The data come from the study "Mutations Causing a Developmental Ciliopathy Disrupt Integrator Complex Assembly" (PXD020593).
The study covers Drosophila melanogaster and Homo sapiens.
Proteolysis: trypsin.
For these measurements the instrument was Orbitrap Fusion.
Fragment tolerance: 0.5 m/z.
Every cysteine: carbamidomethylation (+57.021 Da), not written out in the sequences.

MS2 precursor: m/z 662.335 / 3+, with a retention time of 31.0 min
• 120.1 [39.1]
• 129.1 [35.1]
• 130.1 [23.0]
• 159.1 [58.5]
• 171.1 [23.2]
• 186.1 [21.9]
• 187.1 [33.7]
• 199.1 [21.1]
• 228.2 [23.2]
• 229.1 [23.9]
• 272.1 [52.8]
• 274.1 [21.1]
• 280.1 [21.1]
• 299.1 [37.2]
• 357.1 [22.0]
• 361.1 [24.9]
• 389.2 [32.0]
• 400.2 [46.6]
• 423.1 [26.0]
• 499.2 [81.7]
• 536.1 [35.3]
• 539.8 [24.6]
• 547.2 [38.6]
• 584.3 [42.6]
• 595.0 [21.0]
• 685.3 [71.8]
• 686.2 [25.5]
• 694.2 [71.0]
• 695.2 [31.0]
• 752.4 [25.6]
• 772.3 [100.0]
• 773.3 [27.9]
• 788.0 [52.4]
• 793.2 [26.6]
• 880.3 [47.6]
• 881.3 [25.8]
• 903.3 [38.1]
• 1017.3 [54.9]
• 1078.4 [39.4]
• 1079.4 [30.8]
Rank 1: GEIDQVAGVVNMSWVQPR
Conf.: fairly high
Next best: nothing close
PTMs: none; Formula: C86H137N25O27S; Monoisotopic mass: 1983.9836 Da; Order not shown by the fragments: G1-E2, I3-A7, G8-V10, P17-R18
Ion assignments:
159.1	immonium W
187.1	b2+
272.1	y2+
357.1	b7++
400.2	y3+
499.2	y4+
685.3	y5+
686.2	y5+ 13C
772.3	y6+
773.3	y6+ 13C
793.2	b15++
903.3	y7+
1017.3	y8+